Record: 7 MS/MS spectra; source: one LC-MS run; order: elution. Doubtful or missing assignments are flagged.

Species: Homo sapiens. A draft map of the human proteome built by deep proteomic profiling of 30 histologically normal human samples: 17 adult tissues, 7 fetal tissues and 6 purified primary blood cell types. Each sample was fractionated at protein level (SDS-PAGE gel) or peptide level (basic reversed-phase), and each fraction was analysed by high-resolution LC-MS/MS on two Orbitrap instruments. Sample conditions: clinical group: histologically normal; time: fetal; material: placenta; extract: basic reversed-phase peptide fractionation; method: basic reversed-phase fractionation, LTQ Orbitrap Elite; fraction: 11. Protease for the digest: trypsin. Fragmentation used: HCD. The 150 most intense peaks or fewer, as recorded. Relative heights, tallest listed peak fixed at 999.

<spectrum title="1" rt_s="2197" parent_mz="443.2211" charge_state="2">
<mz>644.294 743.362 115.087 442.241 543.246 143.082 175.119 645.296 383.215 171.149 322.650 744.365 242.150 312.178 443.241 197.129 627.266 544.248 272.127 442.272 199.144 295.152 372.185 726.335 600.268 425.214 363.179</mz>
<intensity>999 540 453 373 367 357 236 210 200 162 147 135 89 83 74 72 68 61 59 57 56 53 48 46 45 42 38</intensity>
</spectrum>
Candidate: [Carbamyl]-VVTC[Carbamidomethyl]AHR
Probability correct: 99%
Chemical formula: C35H60N14O11S; Mass error: -1.2 ppm
Peaks accounted for:
m/z 115.087: a1+
m/z 143.082: b1+
m/z 175.119: y1+
m/z 242.150: b2+
m/z 272.127: y4++
m/z 295.152: y2-NH3+
m/z 312.178: y2+
m/z 322.650: y5++
m/z 363.179: y6-H2O++
m/z 372.185: y6++
m/z 383.215: y3+
m/z 543.246: y4+
m/z 544.248: y4+ iso1
m/z 627.266: y5-NH3+
m/z 644.294: y5+
m/z 645.296: y5+ iso1
m/z 726.335: y6-NH3+
m/z 743.362: y6+
m/z 744.365: y6+ iso1

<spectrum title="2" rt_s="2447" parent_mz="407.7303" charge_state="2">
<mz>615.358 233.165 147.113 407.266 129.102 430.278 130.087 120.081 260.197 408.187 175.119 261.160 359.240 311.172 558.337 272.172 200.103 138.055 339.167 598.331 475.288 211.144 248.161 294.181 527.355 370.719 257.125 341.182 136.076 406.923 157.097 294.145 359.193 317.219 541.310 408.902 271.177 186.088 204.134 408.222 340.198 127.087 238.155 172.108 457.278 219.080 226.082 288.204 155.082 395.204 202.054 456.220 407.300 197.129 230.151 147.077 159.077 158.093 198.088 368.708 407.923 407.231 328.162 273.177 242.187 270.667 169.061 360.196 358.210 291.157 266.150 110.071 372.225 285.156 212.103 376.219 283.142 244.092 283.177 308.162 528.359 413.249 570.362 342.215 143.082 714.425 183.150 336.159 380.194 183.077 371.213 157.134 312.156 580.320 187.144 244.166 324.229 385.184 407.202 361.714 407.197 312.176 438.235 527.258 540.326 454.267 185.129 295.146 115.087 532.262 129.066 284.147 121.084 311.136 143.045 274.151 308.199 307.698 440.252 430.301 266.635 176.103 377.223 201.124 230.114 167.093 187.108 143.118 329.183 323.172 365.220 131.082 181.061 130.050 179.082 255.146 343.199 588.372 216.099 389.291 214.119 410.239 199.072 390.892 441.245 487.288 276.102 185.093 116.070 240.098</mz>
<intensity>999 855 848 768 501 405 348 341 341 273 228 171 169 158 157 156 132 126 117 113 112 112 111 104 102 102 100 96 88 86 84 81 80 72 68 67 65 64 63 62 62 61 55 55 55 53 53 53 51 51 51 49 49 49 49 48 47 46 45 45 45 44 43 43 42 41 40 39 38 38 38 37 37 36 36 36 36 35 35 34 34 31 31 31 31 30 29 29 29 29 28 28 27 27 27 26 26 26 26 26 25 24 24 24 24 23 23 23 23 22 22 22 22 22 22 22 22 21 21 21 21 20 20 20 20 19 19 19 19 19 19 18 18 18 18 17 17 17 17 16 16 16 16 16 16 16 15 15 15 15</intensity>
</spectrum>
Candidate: [Carbamyl]-GVGQAAIR
Probability correct: 99%
Chemical formula: C33H59N13O11; Mass error: +0.4 ppm
Peaks accounted for:
m/z 158.093: y1-NH3+
m/z 172.108: a2+
m/z 175.119: y1+
m/z 200.103: b2+
m/z 257.125: b3+
m/z 271.177: y2-NH3+
m/z 285.156: internal VGQ
m/z 288.204: y2+
m/z 328.162: internal GQAA
m/z 342.215: y3-NH3+
m/z 359.240: y3+
m/z 385.184: b4+
m/z 413.249: y4-NH3+
m/z 430.278: y4+
m/z 456.220: b5+
m/z 527.258: b6+
m/z 541.310: y5-NH3+
m/z 558.337: y5+
m/z 598.331: y6-NH3+
m/z 615.358: y6+
m/z 714.425: y7+

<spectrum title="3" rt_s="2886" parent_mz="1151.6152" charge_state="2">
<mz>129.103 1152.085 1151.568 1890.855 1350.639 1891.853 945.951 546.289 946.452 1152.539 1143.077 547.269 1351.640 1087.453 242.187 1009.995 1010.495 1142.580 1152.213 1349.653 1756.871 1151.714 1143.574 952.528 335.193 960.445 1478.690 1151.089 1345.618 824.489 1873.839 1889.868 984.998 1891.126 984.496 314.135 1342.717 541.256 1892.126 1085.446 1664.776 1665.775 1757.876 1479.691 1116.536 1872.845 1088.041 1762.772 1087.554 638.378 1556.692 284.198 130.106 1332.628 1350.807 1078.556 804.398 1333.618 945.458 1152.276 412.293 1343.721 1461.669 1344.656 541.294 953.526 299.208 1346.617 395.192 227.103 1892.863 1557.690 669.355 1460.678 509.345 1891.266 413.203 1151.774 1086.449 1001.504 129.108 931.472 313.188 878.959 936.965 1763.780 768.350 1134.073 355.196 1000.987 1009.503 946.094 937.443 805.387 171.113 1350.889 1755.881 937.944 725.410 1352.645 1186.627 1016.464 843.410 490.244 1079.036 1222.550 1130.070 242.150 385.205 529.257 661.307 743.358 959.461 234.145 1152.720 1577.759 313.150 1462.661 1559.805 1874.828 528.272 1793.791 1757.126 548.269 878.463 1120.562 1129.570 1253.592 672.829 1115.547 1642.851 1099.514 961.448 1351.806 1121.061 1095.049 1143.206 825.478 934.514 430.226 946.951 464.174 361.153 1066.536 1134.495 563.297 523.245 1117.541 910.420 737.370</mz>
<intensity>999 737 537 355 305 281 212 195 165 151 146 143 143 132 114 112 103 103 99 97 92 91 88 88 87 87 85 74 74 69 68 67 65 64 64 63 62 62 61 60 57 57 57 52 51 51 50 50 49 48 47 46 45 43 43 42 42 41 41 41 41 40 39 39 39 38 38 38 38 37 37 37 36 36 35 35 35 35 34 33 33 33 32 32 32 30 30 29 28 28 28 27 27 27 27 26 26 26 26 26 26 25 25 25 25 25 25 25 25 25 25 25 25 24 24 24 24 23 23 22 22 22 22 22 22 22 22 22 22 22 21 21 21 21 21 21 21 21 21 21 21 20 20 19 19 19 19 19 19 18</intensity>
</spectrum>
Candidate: LGIKPESVQPHRPTTNPN[Deamidated]TSK
Probability correct: 50%
Runners-up: LGIKPESVQPHRPTTN[Deamidated]PNTSK (confidence 45%)
The peaks do not settle the modification site.
Peaks accounted for (first sequence):
m/z 129.103: y1-H2O+
m/z 130.106: y1-H2O+ iso1
m/z 171.113: b2+
m/z 234.145: y2+
m/z 284.198: b3+
m/z 335.193: y3+
m/z 412.293: b4+
m/z 509.345: b5+
m/z 529.257: y5-H2O+
m/z 547.269: y5+
m/z 548.269: y5+ iso1
m/z 638.378: b6+
m/z 661.307: y6+
m/z 725.410: b7+
m/z 824.489: b8+
m/z 878.463: b16++
m/z 878.959: b16++ iso1
m/z 934.514: b9-H2O+
m/z 936.965: y17-H2O++
m/z 937.443: y17-NH3++
m/z 937.944: y17-NH3++ iso1
m/z 945.951: y17++
m/z 946.452: y17++ iso1
m/z 946.951: y17++ iso2
m/z 952.528: b9+
m/z 953.526: b9+ iso1
m/z 960.445: y9+
m/z 961.448: y9+ iso1
m/z 984.496: b18++
m/z 984.998: b18++ iso1
m/z 1000.987: y18-H2O++
m/z 1001.504: y18-NH3++
m/z 1009.995: y18++
m/z 1010.495: y18++ iso1
m/z 1066.536: y19++
m/z 1078.556: b20++
m/z 1095.049: y20++
m/z 1099.514: y10-NH3+
m/z 1142.580: p-H2O++
m/z 1143.077: p-H2O++ iso1
m/z 1143.574: p-H2O++ iso2
m/z 1253.592: y11+
m/z 1559.805: y14-H2O+

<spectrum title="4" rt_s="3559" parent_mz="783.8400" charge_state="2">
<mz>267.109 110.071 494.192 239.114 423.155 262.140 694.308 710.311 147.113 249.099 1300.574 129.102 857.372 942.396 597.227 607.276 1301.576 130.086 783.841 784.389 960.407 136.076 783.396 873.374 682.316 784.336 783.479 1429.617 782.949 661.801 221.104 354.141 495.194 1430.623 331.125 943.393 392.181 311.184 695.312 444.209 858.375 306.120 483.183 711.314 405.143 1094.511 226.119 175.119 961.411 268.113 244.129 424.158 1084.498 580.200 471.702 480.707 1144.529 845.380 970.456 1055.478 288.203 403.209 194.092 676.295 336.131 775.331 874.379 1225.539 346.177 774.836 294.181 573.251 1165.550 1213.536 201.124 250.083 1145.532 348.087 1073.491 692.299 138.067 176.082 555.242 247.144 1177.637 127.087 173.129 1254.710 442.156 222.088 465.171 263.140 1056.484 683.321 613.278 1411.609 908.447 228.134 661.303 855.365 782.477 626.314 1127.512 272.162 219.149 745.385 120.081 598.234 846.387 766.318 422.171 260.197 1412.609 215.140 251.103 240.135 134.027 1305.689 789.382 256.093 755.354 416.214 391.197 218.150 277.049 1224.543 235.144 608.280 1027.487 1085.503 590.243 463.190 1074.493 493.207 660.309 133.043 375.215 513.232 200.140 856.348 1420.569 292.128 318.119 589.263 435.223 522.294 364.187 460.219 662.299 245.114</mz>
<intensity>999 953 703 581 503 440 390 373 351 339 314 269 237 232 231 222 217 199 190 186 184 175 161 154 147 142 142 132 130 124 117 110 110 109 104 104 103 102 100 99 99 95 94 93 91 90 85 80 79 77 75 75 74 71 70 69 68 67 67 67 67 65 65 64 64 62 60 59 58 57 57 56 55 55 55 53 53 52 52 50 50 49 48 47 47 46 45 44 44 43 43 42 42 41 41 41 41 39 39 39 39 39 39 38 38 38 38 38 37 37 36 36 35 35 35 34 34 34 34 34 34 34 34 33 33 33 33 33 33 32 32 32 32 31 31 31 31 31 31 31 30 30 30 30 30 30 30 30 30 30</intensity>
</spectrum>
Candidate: HESENLYSIAC[Carbamidomethyl]DK selected as M+1
Probability correct: 90%
Chemical formula: C65H100N18O25S
Peaks accounted for:
m/z 110.071: Imm-H
m/z 129.102: y1-H2O+
m/z 130.086: y1-NH3+
m/z 133.043: Imm-C(cam)
m/z 136.076: Imm-Y
m/z 147.113: y1+
m/z 173.129: internal SI-CO
m/z 200.140: internal NL-CO
m/z 201.124: internal SI
m/z 228.134: internal NL
m/z 239.114: a2+
m/z 244.129: y2-H2O+
m/z 245.114: y2-NH3+
m/z 249.099: b2-H2O+
m/z 251.103: internal YS
m/z 262.140: y2+
m/z 267.109: b2+
m/z 268.113: b2+ iso1
m/z 272.162: internal SIA
m/z 331.125: internal SEN
m/z 336.131: b3-H2O+
m/z 346.177: internal LYS-H2O
m/z 354.141: b3+
m/z 364.187: internal LYS
m/z 391.197: internal NLY
m/z 405.143: y3-NH3+
m/z 422.171: y3+
m/z 435.223: internal YSIA
m/z 444.209: internal SENL
m/z 465.171: b4-H2O+
m/z 471.702: b8-H2O++
m/z 480.707: b8++
m/z 483.183: b4+
m/z 493.207: y4+
m/z 580.200: b5-NH3+
m/z 589.263: y5-NH3+
m/z 597.227: b5+
m/z 598.234: b5+ iso1
m/z 676.295: y6-NH3+
m/z 682.316: a6+
m/z 683.321: a6+ iso1
m/z 692.299: b6-H2O+
m/z 710.311: b6+
m/z 711.314: b6+ iso1
m/z 774.836: p-NH3++
m/z 775.331: p-NH3++ iso1
m/z 845.380: a7+
m/z 846.387: a7+ iso1
m/z 855.365: b7-H2O+
m/z 856.348: b7-NH3+
m/z 873.374: b7+
m/z 874.379: b7+ iso1
m/z 942.396: b8-H2O+
m/z 943.393: b8-H2O+ iso1
m/z 960.407: b8+
m/z 961.411: b8+ iso1
m/z 1055.478: b9-H2O+
m/z 1056.484: b9-H2O+ iso1
m/z 1073.491: b9+
m/z 1074.493: b9+ iso1
m/z 1127.512: b10-NH3+
m/z 1144.529: b10+
m/z 1145.532: b10+ iso1
m/z 1411.609: y12-NH3+
m/z 1412.609: y12-NH3+ iso1

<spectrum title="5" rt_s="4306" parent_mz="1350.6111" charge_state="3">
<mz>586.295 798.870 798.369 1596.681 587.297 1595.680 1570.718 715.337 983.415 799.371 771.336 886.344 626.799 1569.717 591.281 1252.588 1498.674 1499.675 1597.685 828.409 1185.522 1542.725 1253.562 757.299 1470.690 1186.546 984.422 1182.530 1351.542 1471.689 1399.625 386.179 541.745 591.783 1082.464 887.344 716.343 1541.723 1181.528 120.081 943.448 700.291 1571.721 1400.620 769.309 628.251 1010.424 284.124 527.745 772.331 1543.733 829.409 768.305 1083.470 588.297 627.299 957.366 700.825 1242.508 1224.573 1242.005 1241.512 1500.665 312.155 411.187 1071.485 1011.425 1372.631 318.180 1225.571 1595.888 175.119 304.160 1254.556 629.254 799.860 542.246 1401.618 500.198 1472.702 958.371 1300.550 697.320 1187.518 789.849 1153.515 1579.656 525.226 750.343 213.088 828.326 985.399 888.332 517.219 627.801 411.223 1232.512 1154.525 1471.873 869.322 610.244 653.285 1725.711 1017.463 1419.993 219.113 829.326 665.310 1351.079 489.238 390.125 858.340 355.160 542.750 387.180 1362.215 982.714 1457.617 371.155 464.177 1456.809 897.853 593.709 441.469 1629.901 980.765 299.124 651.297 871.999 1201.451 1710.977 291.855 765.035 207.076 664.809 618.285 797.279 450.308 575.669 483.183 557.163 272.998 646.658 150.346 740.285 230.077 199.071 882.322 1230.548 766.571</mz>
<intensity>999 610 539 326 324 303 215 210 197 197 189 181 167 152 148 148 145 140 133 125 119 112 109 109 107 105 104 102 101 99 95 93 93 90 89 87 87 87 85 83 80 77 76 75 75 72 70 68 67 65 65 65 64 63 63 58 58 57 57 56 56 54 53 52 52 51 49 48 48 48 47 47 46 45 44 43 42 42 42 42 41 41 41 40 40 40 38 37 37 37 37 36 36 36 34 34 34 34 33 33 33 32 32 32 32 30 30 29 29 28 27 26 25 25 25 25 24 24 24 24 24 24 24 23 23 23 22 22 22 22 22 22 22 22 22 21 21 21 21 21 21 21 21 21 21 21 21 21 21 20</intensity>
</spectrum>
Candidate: GRGDGQEAPDVVAFVAPGESQQ[Deamidated]EEPPTDNQDIEPGQER
Probability correct: 35%
Runners-up: GRGDGQEAPDVVAFVAPGESQ[Deamidated]QEEPPTDNQDIEPGQER (confidence 35%); GRGDGQEAPDVVAFVAPGESQQEEPPTDN[Deamidated]QDIEPGQER (confidence 10%); GRGDGQEAPDVVAFVAPGESQQEEPPTDNQ[Deamidated]DIEPGQER (confidence 10%)
The peaks do not settle the modification site.
Peaks accounted for (first sequence):
m/z 120.081: Imm-F
m/z 175.119: y1+
m/z 213.088: internal PD
m/z 219.113: internal AF
m/z 230.077: internal DN
m/z 284.124: internal APD
m/z 304.160: y2+
m/z 312.155: internal PDV
m/z 318.180: internal VAF
m/z 355.160: internal APGE
m/z 371.155: internal PGES
m/z 386.179: b4+
m/z 387.180: b4+ iso1
m/z 411.187: internal PPTD
m/z 411.223: internal PDVV
m/z 489.238: y4+
m/z 525.226: internal PPTDN
m/z 527.745: y9-NH3++
m/z 541.745: b11++
m/z 542.246: b11++ iso1
m/z 542.750: b11++ iso2
m/z 586.295: y5+
m/z 587.297: y5+ iso1
m/z 588.297: y5+ iso2
m/z 591.281: b12++
m/z 591.783: b12++ iso1
m/z 618.285: b13-NH3++
m/z 626.799: b13++
m/z 627.299: b13++ iso1
m/z 627.801: b13++ iso2
m/z 653.285: internal PPTDNQ
m/z 697.320: y6-H2O+
m/z 700.291: b7+
m/z 715.337: y6+
m/z 716.343: y6+ iso1
m/z 771.336: b8+
m/z 789.849: y14-NH3++
m/z 798.369: y14++
m/z 798.870: y14++ iso1
m/z 799.371: y14++ iso2
m/z 828.409: y7+
m/z 829.409: y7+ iso1
m/z 943.448: y8+
m/z 983.415: b10+
m/z 984.422: b10+ iso1
m/z 1232.512: y22-NH3++
m/z 1252.588: b13+
m/z 1399.625: y25++
m/z 1498.674: y13+
m/z 1499.675: y13+ iso1

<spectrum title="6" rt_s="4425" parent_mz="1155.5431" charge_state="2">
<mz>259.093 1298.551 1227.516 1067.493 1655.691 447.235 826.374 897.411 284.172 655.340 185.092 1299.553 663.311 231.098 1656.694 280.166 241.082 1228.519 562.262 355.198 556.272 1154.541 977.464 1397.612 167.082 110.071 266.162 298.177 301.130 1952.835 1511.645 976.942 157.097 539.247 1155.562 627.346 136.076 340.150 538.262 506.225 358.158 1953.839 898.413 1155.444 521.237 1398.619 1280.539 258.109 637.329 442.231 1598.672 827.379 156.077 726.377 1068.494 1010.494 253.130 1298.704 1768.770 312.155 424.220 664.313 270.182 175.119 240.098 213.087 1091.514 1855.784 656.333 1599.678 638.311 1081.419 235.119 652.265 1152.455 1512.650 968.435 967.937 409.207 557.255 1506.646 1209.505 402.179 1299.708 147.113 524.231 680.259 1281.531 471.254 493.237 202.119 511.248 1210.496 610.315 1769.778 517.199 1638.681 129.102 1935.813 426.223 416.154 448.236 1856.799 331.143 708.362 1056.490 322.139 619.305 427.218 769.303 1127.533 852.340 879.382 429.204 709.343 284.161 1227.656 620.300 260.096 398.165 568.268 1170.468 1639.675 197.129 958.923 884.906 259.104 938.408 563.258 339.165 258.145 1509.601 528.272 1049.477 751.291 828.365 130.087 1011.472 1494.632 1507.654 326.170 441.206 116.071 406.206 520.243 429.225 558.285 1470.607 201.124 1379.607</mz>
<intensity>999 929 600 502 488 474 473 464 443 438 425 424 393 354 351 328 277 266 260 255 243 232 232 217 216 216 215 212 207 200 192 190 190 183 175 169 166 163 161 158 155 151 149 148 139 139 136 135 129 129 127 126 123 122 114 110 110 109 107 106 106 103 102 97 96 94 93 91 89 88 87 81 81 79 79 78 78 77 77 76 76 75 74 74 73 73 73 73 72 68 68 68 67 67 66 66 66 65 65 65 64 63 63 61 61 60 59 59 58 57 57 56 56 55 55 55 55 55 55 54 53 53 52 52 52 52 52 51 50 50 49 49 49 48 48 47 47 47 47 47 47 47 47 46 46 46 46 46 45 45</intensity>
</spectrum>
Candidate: EQ[Deamidated]VPSLGSNVAC[Carbamidomethyl]GLAYTDYHK
Probability correct: 99%
Chemical formula: C100H152N26O35S; Mass error: +3.6 ppm
Peaks accounted for:
m/z 110.071: Imm-H
m/z 129.102: y1-H2O+
m/z 130.087: y1-NH3+
m/z 136.076: Imm-Y
m/z 147.113: y1+
m/z 231.098: a2+
m/z 241.082: b2-H2O+
m/z 258.145: internal SLG
m/z 259.093: b2+
m/z 259.104: internal GSN
m/z 260.096: b2+ iso1
m/z 266.162: y2-H2O+
m/z 280.166: internal PSL-H2O
m/z 284.161: internal VPS
m/z 284.172: y2+
m/z 298.177: internal PSL
m/z 326.170: internal Q[Deamidated]VP
m/z 331.143: internal VAC[Carbamidomethyl]
m/z 340.150: b3-H2O+
m/z 355.198: internal PSLG
m/z 358.158: b3+
m/z 402.179: internal AC[Carbamidomethyl]GL
m/z 416.154: internal DYH
m/z 429.225: y3-H2O+
m/z 442.231: internal PSLGS
m/z 447.235: y3+
m/z 448.236: y3+ iso1
m/z 524.231: b5-H2O+
m/z 556.272: internal PSLGSN
m/z 562.262: y4+
m/z 663.311: y5+
m/z 664.313: y5+ iso1
m/z 826.374: y6+
m/z 827.379: y6+ iso1
m/z 897.411: y7+
m/z 898.413: y7+ iso1
m/z 1010.494: y8+

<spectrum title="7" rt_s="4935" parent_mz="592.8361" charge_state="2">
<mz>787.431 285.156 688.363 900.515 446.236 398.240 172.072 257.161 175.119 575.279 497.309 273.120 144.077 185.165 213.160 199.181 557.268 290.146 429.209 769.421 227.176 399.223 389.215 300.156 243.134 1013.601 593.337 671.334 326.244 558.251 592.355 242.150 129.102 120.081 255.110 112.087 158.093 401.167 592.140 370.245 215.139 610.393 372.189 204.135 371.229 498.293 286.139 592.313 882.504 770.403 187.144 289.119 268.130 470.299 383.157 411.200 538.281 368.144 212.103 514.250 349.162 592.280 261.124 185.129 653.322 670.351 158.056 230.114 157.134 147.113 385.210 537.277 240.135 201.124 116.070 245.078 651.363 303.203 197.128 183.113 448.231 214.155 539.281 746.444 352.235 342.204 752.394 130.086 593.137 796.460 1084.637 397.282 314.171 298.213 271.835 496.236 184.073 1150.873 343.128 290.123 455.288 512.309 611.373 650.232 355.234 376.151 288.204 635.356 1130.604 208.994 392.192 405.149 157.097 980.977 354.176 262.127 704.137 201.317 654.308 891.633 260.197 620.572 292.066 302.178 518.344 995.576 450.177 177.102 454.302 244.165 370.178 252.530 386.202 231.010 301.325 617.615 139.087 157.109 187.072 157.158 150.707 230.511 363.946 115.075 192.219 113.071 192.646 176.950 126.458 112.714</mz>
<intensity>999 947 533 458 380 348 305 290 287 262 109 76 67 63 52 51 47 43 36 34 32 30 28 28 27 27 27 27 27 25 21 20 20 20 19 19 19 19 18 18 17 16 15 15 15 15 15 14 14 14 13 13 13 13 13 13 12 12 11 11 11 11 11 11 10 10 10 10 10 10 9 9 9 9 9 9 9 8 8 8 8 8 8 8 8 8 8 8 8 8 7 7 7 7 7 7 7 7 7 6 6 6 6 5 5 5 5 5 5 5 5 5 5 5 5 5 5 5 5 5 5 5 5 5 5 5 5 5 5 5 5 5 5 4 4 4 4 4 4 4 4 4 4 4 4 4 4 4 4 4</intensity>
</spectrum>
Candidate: [Carbamyl]-GALIVLEGVDR
Probability correct: 99%
Chemical formula: C51H89N15O17; Mass error: +1.3 ppm
Peaks accounted for:
m/z 112.087: Imm-R-NH3
m/z 129.102: internal GV-CO
m/z 144.077: a2+
m/z 157.097: internal GV
m/z 157.109: y1-H2O+
m/z 157.134: internal AL-CO
m/z 158.093: y1-NH3+
m/z 172.072: b2+
m/z 175.119: y1+
m/z 185.129: internal AL
m/z 185.165: internal IV-CO
m/z 187.072: internal EG
m/z 199.181: internal LI-CO
m/z 213.160: internal IV
m/z 215.139: internal LE-CO
m/z 227.176: internal LI
m/z 243.134: internal LE
m/z 257.161: a3+
m/z 268.130: internal EGV-H2O
m/z 273.120: y2-NH3+
m/z 285.156: b3+
m/z 286.139: internal EGV
m/z 290.146: y2+
m/z 298.213: internal ALI
m/z 300.156: internal LEG
m/z 326.244: internal LIV
m/z 342.204: internal VLE
m/z 370.245: a4+
m/z 372.189: y3-NH3+
m/z 385.210: y7-H2O++
m/z 389.215: y3+
m/z 397.282: internal ALIV
m/z 398.240: b4+
m/z 399.223: internal VLEG
m/z 401.167: internal EGVD
m/z 429.209: y4-NH3+
m/z 446.236: y4+
m/z 455.288: internal IVLE
m/z 497.309: b5+
m/z 498.293: y9-H2O++
m/z 557.268: y5-H2O+
m/z 558.251: y5-NH3+
m/z 575.279: y5+
m/z 610.393: b6+
m/z 670.351: y6-H2O+
m/z 671.334: y6-NH3+
m/z 688.363: y6+
m/z 769.421: y7-H2O+
m/z 770.403: y7-NH3+
m/z 787.431: y7+
m/z 796.460: b8+
m/z 882.504: y8-H2O+
m/z 900.515: y8+
m/z 1013.601: y9+
m/z 1084.637: y10+